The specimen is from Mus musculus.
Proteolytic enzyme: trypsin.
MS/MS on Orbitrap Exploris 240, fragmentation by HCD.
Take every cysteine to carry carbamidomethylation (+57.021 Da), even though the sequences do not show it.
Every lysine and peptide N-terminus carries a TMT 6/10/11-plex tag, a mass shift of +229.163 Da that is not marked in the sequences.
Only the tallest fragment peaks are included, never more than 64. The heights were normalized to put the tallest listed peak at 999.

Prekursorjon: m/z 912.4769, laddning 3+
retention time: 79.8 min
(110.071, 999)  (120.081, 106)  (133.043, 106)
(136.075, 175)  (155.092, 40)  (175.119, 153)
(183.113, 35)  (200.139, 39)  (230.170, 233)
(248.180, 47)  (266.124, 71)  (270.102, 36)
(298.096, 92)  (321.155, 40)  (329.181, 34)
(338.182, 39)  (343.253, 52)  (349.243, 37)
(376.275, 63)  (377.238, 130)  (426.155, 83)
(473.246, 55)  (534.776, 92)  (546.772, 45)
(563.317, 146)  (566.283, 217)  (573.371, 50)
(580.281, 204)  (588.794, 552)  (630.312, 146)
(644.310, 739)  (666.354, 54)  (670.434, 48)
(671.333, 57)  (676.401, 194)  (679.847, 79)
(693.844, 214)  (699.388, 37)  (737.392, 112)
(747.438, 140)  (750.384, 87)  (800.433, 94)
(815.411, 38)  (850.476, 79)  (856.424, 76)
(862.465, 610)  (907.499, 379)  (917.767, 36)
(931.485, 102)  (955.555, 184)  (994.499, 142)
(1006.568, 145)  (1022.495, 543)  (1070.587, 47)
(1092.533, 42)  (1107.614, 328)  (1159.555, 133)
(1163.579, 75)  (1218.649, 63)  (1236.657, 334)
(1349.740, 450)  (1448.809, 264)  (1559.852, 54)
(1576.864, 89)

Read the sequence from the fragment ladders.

Since the precursor at m/z 912.4769 has charge 3+, its neutral mass is 2734.409 Da.

In the y series, reading runs from the C-terminus and begins at water plus a proton (19.018):
y1 175.119: +156.101 = R
y2 338.182: +163.063 = Y
y? 666.354: +328.172 = an unassigned stretch
y? 737.392: +71.038 = A
y? 850.476: +113.084 = L/I
y? 907.499: +57.023 = G
y? 1006.568: +99.069 = V
y? 1107.614: +101.046 = T
y? 1236.657: +129.043 = E
y? 1349.740: +113.083 = L/I
y? 1448.809: +99.069 = V
y? 1576.864: +128.055 = Q
Delta mass, final y ion to intact peptide (MH+): 1158.55 = an unassigned stretch

Stepping through the b ions from the N-terminus, beginning from a proton (1.007):
b1 377.238: +376.231 = F with the terminal +229.16
b2 563.317: +186.079 = W
b3 676.401: +113.084 = L/I
b4 747.438: +71.037 = A
b5 862.465: +115.027 = D
b6 1022.495: +160.030 = C(+57.02)
b7 1159.555: +137.060 = H

Together the steps give FWLADCHQVLETVGLA[gap 328.172]YR, with each open stretch written as its mass. Leu and Ile weigh the same, so both are written L.

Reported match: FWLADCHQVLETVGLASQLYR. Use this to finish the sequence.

328.172 Da is SQL, whose residues add up to 328.175.
The peptide's calculated mass is 2734.410 Da.

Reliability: confident
Annotation: 110.07 -> imm H; 120.08 -> imm F; 133.04 -> imm C(cam); 136.08 -> imm Y; 175.12 -> y1+; 230.17 -> cleaved tag; 266.12 -> HQ internal; 270.10 -> CH-CO internal; 298.10 -> CH internal; 321.16 -> y2-NH3+; 329.18 -> SQL internal; 338.18 -> y2+; 349.24 -> a1+; 377.24 -> b1+; 426.16 -> CHQ internal; 563.32 -> b2+; 580.28 -> b7++; 644.31 -> b8++; 666.35 -> y5+; 676.40 -> b3+; 693.84 -> b9++; 737.39 -> y6+; 747.44 -> b4+; 750.38 -> b10++; 850.48 -> y7+; 856.42 -> b12-H2O++; 862.47 -> b5+; 907.50 -> y8+; 994.50 -> a6+; 1006.57 -> y9+; 1022.50 -> b6+; 1107.61 -> y10+; 1159.56 -> b7+; 1218.65 -> y11-H2O+; 1236.66 -> y11+; 1349.74 -> y12+; 1448.81 -> y13+; 1559.85 -> y14-NH3+; 1576.86 -> y14+